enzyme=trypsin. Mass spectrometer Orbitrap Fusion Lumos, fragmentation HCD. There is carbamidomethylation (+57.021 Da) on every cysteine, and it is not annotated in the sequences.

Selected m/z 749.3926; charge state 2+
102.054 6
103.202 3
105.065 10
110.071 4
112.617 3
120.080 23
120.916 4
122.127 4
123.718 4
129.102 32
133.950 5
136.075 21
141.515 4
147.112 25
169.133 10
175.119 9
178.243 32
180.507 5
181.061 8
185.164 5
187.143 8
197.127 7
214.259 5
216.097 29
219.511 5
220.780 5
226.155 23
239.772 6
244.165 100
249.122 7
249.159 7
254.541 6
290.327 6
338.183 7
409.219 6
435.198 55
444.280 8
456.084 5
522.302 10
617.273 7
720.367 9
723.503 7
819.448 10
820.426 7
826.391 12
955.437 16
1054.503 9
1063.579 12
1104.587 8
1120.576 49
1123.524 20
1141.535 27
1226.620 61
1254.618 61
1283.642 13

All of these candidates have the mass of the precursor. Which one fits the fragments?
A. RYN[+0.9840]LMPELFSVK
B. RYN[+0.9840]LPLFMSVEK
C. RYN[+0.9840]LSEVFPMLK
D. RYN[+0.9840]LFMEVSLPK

D, that is, RYN[+0.9840]LFMEVSLPK.

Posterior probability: 98%
Peak labels: 147.112 [y1], 244.165 [y2], 444.280 [y4], 1063.579 [y9], 435.198 [b3], 826.391 [b6], 955.437 [b7], 1054.503 [b8], 1141.535 [b9], 1254.618 [b10], 129.102 [y1-H2O], 226.155 [y2-H2O], 1123.524 [b9-H2O], 1226.620 [a10], 102.054 [immonium E], 120.080 [immonium F], 136.075 [immonium Y]